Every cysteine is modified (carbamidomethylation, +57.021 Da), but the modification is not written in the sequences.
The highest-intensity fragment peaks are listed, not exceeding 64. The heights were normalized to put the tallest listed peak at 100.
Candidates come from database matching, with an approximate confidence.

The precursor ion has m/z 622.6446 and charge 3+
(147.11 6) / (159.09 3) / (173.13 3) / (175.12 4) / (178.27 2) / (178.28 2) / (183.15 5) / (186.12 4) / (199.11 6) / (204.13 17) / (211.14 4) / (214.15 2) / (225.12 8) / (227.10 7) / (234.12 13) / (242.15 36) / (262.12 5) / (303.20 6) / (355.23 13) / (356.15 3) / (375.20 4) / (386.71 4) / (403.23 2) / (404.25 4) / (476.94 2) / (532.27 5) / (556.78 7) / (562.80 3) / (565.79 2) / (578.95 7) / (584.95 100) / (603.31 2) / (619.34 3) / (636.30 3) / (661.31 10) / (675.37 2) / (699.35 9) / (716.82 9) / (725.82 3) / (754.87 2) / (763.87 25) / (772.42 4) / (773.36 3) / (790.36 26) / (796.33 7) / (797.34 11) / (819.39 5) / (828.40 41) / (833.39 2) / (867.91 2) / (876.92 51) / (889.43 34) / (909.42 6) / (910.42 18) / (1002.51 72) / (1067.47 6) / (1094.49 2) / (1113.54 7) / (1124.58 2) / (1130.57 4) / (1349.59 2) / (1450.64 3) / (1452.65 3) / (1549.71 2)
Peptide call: LPEECIYRQSWTVGK, 99%
Modified residues: only the fixed ones | Molecular formula: C83H128N22O25S | Calculated monoisotopic mass: 1864.9142 Da | Share of listed intensity explained: 45% | Cleavages seen: 10 of 14 | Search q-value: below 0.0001 | From protein: Mediator of RNA polymerase II transcription subunit 13 (MED13, Q9UHV7) | Protein positions: 933-947 | Residues whose order the peaks leave open: Y7-W11
Fragment ions:
(147.11 6) <y1> / (159.09 3) <W immonium> / (173.13 3) <?> / (175.12 4) <?> / (178.27 2) <?> / (178.28 2) <?> / (183.15 5) <a2> / (186.12 4) <y2-H2O> / (199.11 6) <?> / (204.13 17) <y2> / (211.14 4) <b2> / (214.15 2) <?> / (225.12 8) <?> / (227.10 7) <?> / (234.12 13) <?> / (242.15 36) <?> / (262.12 5) <?> / (303.20 6) <y3> / (355.23 13) <?> / (356.15 3) <internal-PEE> / (375.20 4) <?> / (386.71 4) <?> / (403.23 2) <?> / (404.25 4) <y4> / (476.94 2) <?> / (532.27 5) <?> / (556.78 7) <?> / (562.80 3) <y9++> / (565.79 2) <?> / (578.95 7) <?> / (584.95 100) <y14+++> / (603.31 2) <?> / (619.34 3) <y10++> / (636.30 3) <?> / (661.31 10) <?> / (675.37 2) <?> / (699.35 9) <y11++> / (716.82 9) <?> / (725.82 3) <?> / (754.87 2) <y12-H2O++> / (763.87 25) <y12++> / (772.42 4) <?> / (773.36 3) <b12-H2O++> / (790.36 26) <?> / (796.33 7) <?> / (797.34 11) <?> / (819.39 5) <y13-H2O++> / (828.40 41) <y13++> / (833.39 2) <?> / (867.91 2) <y14-H2O++> / (876.92 51) <y14++> / (889.43 34) <?> / (909.42 6) <?> / (910.42 18) <?> / (1002.51 72) <?> / (1067.47 6) <?> / (1094.49 2) <?> / (1113.54 7) <?> / (1124.58 2) <y9> / (1130.57 4) <?> / (1349.59 2) <?> / (1450.64 3) <?> / (1452.65 3) <?> / (1549.71 2) <?>

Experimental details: Species listed for the study: Homo sapiens and Mus musculus. Experimental condition: genotype: JMJD5 wild type. The digesting enzyme was trypsin. Precursors were fragmented using HCD; instrument: Orbitrap Fusion Lumos.